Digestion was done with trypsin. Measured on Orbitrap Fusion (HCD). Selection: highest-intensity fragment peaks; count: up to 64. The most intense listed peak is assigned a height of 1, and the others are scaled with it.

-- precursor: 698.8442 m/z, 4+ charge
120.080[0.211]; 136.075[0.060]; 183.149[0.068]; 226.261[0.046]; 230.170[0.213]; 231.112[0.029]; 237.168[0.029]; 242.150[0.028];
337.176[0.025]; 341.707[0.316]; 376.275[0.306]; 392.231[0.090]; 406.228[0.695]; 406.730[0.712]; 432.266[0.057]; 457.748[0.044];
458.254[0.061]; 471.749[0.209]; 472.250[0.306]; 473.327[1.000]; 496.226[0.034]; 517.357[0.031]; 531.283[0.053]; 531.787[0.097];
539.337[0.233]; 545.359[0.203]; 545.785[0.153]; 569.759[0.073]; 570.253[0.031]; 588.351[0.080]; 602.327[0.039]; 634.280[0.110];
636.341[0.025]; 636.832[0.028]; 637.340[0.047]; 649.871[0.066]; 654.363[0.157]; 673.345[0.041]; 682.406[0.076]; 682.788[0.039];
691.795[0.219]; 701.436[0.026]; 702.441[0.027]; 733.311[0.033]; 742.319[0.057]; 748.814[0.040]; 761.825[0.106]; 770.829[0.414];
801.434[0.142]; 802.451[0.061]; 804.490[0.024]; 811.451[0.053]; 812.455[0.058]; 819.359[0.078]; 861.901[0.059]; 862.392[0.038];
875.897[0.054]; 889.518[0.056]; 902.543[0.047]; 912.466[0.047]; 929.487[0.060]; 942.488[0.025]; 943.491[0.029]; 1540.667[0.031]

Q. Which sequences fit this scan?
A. (tmt)-GRDDC(cam)GTFEDTGPLLQFDYK(tmt)
Estimated confidence: 0.99
Not ruled out: none

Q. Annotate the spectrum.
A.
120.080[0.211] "imm F"; 136.075[0.060] "imm Y"; 183.149[0.068] "?"; 226.261[0.046] "?"; 230.170[0.213] "whole tag"; 231.112[0.029] "?"; 237.168[0.029] "?"; 242.150[0.028] "?";
337.176[0.025] "b4++"; 341.707[0.316] "?"; 376.275[0.306] "y1"; 392.231[0.090] "?"; 406.228[0.695] "?"; 406.730[0.712] "?"; 432.266[0.057] "?"; 457.748[0.044] "?";
458.254[0.061] "?"; 471.749[0.209] "?"; 472.250[0.306] "?"; 473.327[1.000] "?"; 496.226[0.034] "b7++"; 517.357[0.031] "?"; 531.283[0.053] "?"; 531.787[0.097] "?";
539.337[0.233] "y2"; 545.359[0.203] "?"; 545.785[0.153] "?"; 569.759[0.073] "b8++"; 570.253[0.031] "?"; 588.351[0.080] "?"; 602.327[0.039] "?"; 634.280[0.110] "b9++";
636.341[0.025] "?"; 636.832[0.028] "?"; 637.340[0.047] "y3-NH3"; 649.871[0.066] "?"; 654.363[0.157] "y3"; 673.345[0.041] "b4"; 682.406[0.076] "?"; 682.788[0.039] "b10-H2O++";
691.795[0.219] "b10++"; 701.436[0.026] "?"; 702.441[0.027] "?"; 733.311[0.033] "b11-H2O++"; 742.319[0.057] "b11++"; 748.814[0.040] "?"; 761.825[0.106] "b12-H2O++"; 770.829[0.414] "b12++";
801.434[0.142] "y4"; 802.451[0.061] "?"; 804.490[0.024] "?"; 811.451[0.053] "?"; 812.455[0.058] "?"; 819.359[0.078] "b13++"; 861.901[0.059] "?"; 862.392[0.038] "?";
875.897[0.054] "b14++"; 889.518[0.056] "?"; 902.543[0.047] "?"; 912.466[0.047] "y5-NH3"; 929.487[0.060] "y5"; 942.488[0.025] "?"; 943.491[0.029] "?"; 1540.667[0.031] "?"

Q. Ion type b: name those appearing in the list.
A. b4, b7, b8, b9, b10, b11, b12, b13 and b14.

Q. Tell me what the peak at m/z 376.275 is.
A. The peak at m/z 376.275 is y1: the last residue (K), charge 1+.

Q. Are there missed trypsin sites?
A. The peptide has 1, after R2.